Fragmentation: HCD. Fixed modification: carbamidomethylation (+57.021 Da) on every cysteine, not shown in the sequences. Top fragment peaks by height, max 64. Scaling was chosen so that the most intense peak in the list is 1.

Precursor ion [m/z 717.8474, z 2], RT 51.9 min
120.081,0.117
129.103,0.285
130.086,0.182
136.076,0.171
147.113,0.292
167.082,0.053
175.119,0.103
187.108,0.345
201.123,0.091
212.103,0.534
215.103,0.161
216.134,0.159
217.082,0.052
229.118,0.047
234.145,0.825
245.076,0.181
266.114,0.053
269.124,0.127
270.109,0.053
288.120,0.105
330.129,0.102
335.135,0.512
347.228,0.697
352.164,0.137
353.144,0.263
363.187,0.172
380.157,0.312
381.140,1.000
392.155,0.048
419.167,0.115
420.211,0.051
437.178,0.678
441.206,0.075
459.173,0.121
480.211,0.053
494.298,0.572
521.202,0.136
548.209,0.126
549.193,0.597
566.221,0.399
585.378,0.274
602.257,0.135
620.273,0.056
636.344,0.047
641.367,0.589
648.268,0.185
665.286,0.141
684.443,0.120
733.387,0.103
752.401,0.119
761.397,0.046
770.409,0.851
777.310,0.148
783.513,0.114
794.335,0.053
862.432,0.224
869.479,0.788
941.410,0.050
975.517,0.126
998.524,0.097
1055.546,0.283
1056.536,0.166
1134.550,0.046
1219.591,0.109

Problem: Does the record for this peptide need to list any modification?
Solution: Yes; cyclisation to pyroglutamate on the N-terminus.

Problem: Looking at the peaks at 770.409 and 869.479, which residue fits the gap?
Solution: The step is 99.070; valine (V) has residue mass 99.068 and matches it.

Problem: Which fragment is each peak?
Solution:
m/z 770.409: y(6)
m/z 234.145: y(2)
m/z 869.479: y(7)
m/z 347.228: y(3)
m/z 437.178: b(5)
m/z 549.193: b(6)-NH3
m/z 641.367: y(5)
m/z 494.298: y(4)
m/z 212.103: internal PN
m/z 566.221: b(6)
m/z 380.157: b(4)
m/z 147.113: y(1)
m/z 129.103: y(1)-H2O
m/z 1055.546: y(9)
m/z 648.268: b(7)-NH3
m/z 130.086: y(1)-NH3
m/z 216.134: y(2)-H2O
m/z 777.310: b(8)-NH3
m/z 665.286: b(7)
m/z 352.164: a(4)
m/z 269.124: internal GPN
m/z 548.209: b(6)-H2O
m/z 752.401: y(6)-H2O
m/z 120.081: immonium F
m/z 419.167: b(5)-H2O
m/z 998.524: y(8)
m/z 201.123: internal LS
m/z 266.114: b(3)
m/z 794.335: b(8)
m/z 229.118: internal EV

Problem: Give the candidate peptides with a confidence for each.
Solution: {"(pyro)-QGPNGEVEFFLSK": "99%"}

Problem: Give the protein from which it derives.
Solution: Protocadherin-12 (PCDH12, Q9NPG4), residues 273 to 285.

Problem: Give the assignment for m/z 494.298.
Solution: The identity of the m/z 494.298 peak is y(4): the last 4 residues (FLSK), charge 1+.